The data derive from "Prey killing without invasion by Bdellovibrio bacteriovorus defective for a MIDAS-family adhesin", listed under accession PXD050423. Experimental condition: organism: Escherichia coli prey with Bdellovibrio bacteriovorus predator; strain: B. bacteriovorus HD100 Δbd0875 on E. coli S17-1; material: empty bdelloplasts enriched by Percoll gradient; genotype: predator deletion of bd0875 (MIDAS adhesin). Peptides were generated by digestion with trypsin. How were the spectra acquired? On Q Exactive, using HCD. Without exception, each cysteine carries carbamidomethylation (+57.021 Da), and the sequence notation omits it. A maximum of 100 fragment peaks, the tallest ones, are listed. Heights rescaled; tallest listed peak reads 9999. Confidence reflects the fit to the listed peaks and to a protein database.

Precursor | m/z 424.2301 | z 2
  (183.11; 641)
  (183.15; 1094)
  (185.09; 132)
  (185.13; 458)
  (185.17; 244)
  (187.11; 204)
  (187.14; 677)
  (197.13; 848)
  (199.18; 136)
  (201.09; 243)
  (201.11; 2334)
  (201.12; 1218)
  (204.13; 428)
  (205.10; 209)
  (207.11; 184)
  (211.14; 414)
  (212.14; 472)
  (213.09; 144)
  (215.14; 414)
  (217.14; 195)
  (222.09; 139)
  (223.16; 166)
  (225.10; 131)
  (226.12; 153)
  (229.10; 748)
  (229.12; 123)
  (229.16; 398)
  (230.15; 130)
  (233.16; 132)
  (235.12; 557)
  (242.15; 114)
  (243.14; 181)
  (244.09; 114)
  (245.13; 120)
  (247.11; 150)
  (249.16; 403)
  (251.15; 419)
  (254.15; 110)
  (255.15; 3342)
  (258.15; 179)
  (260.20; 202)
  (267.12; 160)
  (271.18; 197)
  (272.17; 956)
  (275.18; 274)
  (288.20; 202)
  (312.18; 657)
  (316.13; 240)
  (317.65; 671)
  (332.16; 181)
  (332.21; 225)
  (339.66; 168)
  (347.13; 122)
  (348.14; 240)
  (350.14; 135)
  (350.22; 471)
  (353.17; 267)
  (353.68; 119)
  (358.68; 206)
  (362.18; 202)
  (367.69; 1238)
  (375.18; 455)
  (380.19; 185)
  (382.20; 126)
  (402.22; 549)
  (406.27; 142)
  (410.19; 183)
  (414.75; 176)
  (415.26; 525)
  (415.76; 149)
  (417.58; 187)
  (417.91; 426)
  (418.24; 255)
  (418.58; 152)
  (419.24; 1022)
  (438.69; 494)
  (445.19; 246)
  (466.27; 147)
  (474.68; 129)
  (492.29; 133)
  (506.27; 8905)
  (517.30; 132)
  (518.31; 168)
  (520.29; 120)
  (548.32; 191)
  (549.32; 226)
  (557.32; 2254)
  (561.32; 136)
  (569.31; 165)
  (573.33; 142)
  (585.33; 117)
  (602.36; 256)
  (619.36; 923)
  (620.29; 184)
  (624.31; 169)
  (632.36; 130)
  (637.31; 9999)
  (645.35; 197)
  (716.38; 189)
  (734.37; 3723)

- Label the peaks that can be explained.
  183.15 a2, 201.11 internal-PM-CO, 211.14 b2, 229.10 internal-PM, 245.13 y4-NH3++, 255.15 y2-NH3, 272.17 y2, 316.13 internal-PMS, 332.16 internal-SFP, 358.68 y6-H2O++, 367.69 y6++, 402.22 y3-NH3, 419.24 y3, 506.27 y4, 620.29 y5-NH3, 637.31 y5, 734.37 y6

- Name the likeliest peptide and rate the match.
  LPMSFPR - 0.99

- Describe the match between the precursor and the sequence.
  By calculation the m/z is 424.2284, which means an error of +4.1 ppm.

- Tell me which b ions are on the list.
  b2.

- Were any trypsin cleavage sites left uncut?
  It has none.

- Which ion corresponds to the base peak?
  m/z 637.31 is y5: the last 5 residues (MSFPR), charge 1+.